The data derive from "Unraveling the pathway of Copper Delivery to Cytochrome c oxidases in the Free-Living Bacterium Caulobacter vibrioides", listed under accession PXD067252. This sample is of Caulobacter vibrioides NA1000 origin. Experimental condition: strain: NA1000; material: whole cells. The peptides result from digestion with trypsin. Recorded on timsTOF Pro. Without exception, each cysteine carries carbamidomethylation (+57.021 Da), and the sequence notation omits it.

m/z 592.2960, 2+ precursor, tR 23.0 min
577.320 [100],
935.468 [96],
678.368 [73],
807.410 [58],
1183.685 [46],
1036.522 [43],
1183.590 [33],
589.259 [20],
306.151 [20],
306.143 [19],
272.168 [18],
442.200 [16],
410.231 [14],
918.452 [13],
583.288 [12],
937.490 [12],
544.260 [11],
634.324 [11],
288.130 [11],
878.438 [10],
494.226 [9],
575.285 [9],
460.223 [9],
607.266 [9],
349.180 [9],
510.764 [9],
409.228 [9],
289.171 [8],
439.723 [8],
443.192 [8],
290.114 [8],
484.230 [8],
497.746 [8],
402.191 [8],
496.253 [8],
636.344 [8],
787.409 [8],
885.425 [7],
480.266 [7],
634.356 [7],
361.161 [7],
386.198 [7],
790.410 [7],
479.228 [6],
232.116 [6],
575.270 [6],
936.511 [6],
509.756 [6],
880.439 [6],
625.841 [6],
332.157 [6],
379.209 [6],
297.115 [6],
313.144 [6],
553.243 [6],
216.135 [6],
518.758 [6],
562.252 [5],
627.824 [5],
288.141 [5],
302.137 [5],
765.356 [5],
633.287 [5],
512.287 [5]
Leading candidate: FTGAETPAHPR, 99%
Modified residues: none
Theoretical neutral mass: 1182.5782 Da
Error: -0.6 ppm
Explained intensity: 55%
Bond coverage: 9 of 10
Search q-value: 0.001
Protein match: Alanine--tRNA ligase (alaS, Q9A5C1)
Residues: 50-60
Taxon: Caulobacter vibrioides
Matched peaks:
y(2) 272.168
b(3)-H2O 288.130
b(3) 306.143
y(3) 409.228
y(8)++ 439.723
y(4) 480.266
y(10)-H2O++ 509.756
y(10)++ 518.758
y(5) 577.320
precursor-H2O++ 583.288
b(6)-H2O 589.259
b(6) 607.266
y(6) 678.368
y(7) 807.410
y(8) 878.438
y(9)-NH3 918.452
y(9) 935.468
y(10) 1036.522